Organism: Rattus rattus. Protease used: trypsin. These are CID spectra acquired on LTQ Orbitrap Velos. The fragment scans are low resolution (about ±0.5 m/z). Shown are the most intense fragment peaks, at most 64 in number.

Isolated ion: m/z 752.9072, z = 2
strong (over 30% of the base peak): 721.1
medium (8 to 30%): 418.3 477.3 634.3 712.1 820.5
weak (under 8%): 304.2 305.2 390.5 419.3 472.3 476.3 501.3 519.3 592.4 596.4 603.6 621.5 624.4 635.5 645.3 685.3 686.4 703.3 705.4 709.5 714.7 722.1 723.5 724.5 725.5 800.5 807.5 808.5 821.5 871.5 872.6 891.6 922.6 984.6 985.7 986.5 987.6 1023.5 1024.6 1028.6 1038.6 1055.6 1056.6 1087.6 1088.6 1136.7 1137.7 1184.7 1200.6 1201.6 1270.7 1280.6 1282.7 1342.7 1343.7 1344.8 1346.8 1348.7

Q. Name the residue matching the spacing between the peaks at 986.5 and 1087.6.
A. gap=101.1; residue=threonine (T); residue mass=101.0

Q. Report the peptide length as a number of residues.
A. Residues: 8.

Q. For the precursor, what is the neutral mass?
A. In daltons, 1503.800, from (m/z − 1.00728) × 2.

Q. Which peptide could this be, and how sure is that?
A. (itraq8)-LTDADAM(diox)K(itraq8) - strong

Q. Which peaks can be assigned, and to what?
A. b3 634.3, b5 820.5, b1 418.3, y7 1087.6, y5 871.5, y3 685.3, b3 iso1 635.5, b5 iso1 821.5, y6 986.5, y7 iso1 1088.6, y3 iso1 686.4, y5 iso1 872.6, b1 iso1 419.3, y6 iso1 987.6

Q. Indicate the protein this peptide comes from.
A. ATP synthase F(1) complex subunit alpha, mitochondrial (Atp5f1a, P15999, Rattus norvegicus), residues 263 to 270 (shared; other genes: 1).

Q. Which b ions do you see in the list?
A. b1, b3 and b5.

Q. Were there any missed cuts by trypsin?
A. None were missed.